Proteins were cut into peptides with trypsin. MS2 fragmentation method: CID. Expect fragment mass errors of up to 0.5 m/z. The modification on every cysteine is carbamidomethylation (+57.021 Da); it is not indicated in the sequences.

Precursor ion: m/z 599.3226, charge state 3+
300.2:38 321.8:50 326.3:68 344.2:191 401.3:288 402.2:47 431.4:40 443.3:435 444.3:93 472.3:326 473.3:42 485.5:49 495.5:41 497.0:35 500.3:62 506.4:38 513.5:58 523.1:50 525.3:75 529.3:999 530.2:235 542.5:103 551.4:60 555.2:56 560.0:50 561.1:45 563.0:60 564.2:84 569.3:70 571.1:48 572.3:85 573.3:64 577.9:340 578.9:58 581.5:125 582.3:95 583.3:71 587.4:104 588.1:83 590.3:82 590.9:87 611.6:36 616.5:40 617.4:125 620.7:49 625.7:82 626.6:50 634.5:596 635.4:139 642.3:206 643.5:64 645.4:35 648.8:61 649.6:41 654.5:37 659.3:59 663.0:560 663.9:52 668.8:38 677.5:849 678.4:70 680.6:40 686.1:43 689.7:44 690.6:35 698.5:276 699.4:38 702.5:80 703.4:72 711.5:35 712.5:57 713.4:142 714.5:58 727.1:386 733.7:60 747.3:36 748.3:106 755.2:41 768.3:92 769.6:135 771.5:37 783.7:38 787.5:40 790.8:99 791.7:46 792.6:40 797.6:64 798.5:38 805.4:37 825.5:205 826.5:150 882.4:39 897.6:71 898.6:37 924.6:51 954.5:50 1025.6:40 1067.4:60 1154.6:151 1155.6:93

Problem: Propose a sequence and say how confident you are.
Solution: [Acetyl]-TSLVGNVIQAEIGAPER (99%)

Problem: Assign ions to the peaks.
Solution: 401.3 is y3, 472.3 is y4, 529.3 is y5, 642.3 is y6, 771.5 is y7, 542.5 is y10^2, 677.5 is y13^2, 727.1 is y14^2, 344.2 is b3, 443.3 is b4, 500.3 is b5, 713.4 is b7, 954.5 is b9, 1025.6 is b10, 1154.6 is b11, 577.9 is b11^2, 634.5 is b12^2, 663.0 is b13^2, 698.5 is b14^2, 402.2 is y3 isotope, 444.3 is b4 isotope, 473.3 is y4 isotope, 530.2 is y5 isotope, 643.5 is y6 isotope, 714.5 is b7 isotope, 1155.6 is b11 isotope